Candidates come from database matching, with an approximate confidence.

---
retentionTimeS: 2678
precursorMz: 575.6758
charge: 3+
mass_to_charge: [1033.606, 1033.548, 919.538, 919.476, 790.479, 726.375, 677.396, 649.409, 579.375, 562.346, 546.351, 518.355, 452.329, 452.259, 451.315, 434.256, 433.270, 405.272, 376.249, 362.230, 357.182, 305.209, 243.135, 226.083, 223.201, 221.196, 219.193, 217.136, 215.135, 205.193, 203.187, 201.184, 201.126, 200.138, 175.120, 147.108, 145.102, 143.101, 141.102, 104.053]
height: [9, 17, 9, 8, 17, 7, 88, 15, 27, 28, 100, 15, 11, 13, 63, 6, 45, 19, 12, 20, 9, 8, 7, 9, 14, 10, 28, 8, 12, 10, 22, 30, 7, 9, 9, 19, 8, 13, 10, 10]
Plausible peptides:
1. [+304.2054]-GALMLENLQK[+304.2054] (prob. 99%)
Elemental formula: C62[13C]14H133N19[15N]2O21S
Monoisotopic mass: 1724.0116 Da
Precursor mass error: -3.5 ppm
From protein: Apoptotic chromatin condensation inducer in the nucleus (ACIN1, Q9UKV3)
Protein positions: 104-113
Organism: Homo sapiens
Residues whose order the peaks leave open: none
Assigned peaks:
mz,ion
546.35,b3
677.40,b4
451.32,y1
433.27,b2
562.35,y2-NH3
579.38,y2
362.23,b1
405.27,a2
1033.55,b7
790.48,b5
518.36,a3
104.05,imm. M
919.54,b6
305.21,cleaved tag
243.14,LE internal

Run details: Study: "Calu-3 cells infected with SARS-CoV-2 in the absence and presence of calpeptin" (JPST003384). The sample was taken from Homo sapiens. Recorded for this sample: strain: Calu-3; material: cells. Digested with trypsin. Measured on TripleTOF 5600.